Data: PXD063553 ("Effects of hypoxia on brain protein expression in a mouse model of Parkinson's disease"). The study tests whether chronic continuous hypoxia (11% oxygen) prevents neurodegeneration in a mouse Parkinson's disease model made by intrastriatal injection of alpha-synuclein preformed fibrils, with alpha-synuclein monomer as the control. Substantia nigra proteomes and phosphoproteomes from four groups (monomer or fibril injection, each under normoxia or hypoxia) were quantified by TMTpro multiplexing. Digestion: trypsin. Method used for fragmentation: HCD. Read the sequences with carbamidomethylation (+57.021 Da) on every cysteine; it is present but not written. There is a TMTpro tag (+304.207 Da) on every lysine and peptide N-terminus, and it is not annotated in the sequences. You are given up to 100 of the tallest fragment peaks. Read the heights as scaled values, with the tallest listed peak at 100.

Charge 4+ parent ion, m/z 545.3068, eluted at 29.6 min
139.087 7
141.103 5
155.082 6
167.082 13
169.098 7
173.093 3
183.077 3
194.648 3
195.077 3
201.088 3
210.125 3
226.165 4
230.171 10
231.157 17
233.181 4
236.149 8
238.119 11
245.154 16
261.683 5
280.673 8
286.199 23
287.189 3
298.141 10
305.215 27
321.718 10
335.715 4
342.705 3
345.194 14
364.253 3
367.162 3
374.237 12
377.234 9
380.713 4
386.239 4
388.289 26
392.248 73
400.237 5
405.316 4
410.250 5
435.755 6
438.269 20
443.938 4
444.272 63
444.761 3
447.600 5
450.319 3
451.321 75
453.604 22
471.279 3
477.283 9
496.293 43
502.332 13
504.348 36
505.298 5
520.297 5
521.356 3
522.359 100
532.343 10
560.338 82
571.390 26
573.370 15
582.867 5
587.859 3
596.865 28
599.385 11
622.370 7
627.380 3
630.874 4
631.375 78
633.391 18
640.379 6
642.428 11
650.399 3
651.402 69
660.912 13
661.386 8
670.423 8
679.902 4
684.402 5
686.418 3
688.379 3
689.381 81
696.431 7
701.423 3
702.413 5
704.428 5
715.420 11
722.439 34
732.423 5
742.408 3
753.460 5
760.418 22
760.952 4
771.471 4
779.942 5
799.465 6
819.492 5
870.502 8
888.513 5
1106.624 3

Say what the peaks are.
451.321 is y1; 226.165 is y1++; 522.359 is y2; 261.683 is y2++; 651.402 is y3; 722.439 is y4; 819.492 is y5; 410.250 is y5++; 392.248 is b1; 560.338 is b3; 689.381 is b4; 760.418 is b5; 596.865 is b6++; 504.348 is y2-H2O; 633.391 is y3-H2O; 704.428 is y4-H2O; 888.513 is y6-H3PO4; 444.761 is y6-H3PO4++; 660.912 is y7-H3PO4++; 696.431 is y8-H3PO4++; 760.952 is y9-H3PO4++; 742.408 is b5-H2O; 587.859 is b6-H2O++; 631.375 is b7-H3PO4++; 679.902 is b8-H3PO4++; 715.420 is b9-H3PO4++; 779.942 is b10-H3PO4++; 364.253 is a1; 532.343 is a3; 661.386 is a4; 732.423 is a5; 141.103 is PA-CO internal; 169.098 is PA internal; 173.093 is AE-CO internal; 183.077 is AE-H2O internal; 201.088 is AE internal; 298.141 is PAE internal; 305.215 is intact tag

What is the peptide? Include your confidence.
SPAEAKS[Phospho]PAEAK - 0.99

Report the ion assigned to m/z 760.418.
The peak at m/z 760.418 belongs to b5, i.e. the first 5 residues (SPAEA), charge 1+.

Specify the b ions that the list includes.
b1, b3, b4, b5 and b6.

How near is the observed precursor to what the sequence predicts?
m/z (calc) = 545.3051; error = +3.0 ppm.